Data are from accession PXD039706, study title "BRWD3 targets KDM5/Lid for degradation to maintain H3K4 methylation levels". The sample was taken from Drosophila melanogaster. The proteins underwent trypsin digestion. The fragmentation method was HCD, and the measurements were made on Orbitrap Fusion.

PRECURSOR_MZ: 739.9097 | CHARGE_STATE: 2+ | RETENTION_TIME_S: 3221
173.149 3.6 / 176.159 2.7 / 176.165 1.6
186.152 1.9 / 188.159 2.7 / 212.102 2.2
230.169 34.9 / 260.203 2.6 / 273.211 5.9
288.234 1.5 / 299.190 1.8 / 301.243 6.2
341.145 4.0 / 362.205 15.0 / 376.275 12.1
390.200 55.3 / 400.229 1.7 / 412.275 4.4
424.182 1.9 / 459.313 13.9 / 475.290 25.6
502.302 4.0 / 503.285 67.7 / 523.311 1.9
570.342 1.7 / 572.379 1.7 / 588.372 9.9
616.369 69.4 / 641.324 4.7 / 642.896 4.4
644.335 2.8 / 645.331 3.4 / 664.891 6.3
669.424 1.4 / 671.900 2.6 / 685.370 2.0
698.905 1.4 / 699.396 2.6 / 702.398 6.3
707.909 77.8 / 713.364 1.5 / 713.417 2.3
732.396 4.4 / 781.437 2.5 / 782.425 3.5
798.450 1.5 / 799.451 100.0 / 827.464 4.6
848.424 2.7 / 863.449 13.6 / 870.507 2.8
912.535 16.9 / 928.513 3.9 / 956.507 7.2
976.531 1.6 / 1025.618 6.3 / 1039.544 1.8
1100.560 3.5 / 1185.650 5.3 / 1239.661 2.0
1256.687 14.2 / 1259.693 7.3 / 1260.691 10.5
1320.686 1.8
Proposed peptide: [TMT6plex]-C[Carbamidomethyl]IIPNEM[Oxidation]K[TMT6plex]
How sure: near certain
Also possible: none in contention
Chemical formula: C58[13C]8H113N13[15N]2O18S2
Calculated mass: 1477.8039 Da
Error: +0.7 ppm
Matched intensity: 80%
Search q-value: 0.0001
Precursor neutral mass: 1477.805 Da
Annotated peaks: 212.10 is internal PN, 230.17 is intact tag, 341.15 is internal PNE, 362.21 is a1, 376.28 is y1, 390.20 is b1, 459.31 is y2-CH4SO, 475.29 is a2, 503.29 is b2, 523.31 is y2, 588.37 is a3, 616.37 is b3, 702.40 is y4-CH4SO, 707.91 is precursor-CH4SO++, 713.42 is b4, 799.45 is y5-CH4SO, 827.46 is b5, 863.45 is y5, 912.54 is y6-CH4SO, 928.51 is a6, 956.51 is b6, 976.53 is y6, 1025.62 is y7-CH4SO, 1039.54 is b7-CH4SO